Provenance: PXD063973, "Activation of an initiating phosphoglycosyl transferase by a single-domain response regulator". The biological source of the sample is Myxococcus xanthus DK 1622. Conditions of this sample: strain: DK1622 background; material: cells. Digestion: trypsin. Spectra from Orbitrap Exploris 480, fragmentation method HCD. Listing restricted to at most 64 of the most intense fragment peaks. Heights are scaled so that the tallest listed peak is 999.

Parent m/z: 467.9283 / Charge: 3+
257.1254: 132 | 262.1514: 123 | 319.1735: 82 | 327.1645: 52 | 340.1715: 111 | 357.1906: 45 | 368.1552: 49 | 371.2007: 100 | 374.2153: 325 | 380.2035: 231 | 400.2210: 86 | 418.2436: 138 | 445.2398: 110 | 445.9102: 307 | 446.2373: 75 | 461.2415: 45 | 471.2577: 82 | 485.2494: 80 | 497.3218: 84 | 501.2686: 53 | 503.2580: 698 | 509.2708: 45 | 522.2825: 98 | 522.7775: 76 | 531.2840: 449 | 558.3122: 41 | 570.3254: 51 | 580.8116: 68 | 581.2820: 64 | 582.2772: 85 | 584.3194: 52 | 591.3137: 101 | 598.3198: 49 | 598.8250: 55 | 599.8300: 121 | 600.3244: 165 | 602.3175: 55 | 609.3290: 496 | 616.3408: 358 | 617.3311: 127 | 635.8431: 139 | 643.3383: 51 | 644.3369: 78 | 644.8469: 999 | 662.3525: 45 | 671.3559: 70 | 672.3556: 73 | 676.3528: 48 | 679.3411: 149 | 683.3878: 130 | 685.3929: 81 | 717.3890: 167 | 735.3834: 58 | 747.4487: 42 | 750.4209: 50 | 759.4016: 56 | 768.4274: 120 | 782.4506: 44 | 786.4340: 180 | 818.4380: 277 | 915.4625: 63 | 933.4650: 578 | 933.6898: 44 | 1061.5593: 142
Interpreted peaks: 374.2153 -> y3 +QAR; 503.2580 -> y4 +E; 616.3408 -> y5 +L; 717.3890 -> y6 +T; 818.4380 -> y7 +T; 933.4650 -> y8 +D; 1061.5593 -> y9 +K; 531.2840 -> y9^2+; 609.3290 -> y11^2+ +GV; 644.8469 -> y12^2+ +A; 685.3929 -> b7; 786.4340 -> b8 +T; 357.1906 -> y3-NH3; 485.2494 -> y4-H2O; 915.4625 -> y8-H2O; 522.2825 -> y9-H2O^2+; 600.3244 -> y11-H2O^2+; 635.8431 -> y12-H2O^2+; 768.4274 -> b8-H2O; 400.2210 -> GVKD internal
Peptide: IAGVKDTTLEQAR (0.99)
Molecular formula: C59H104N18O21
Calculated mass: 1400.7623 Da
Bond coverage: 9 of 12
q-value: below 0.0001
Species: Myxococcus xanthus
Order not fixed by the main ion series: G3-V4, Q11-R13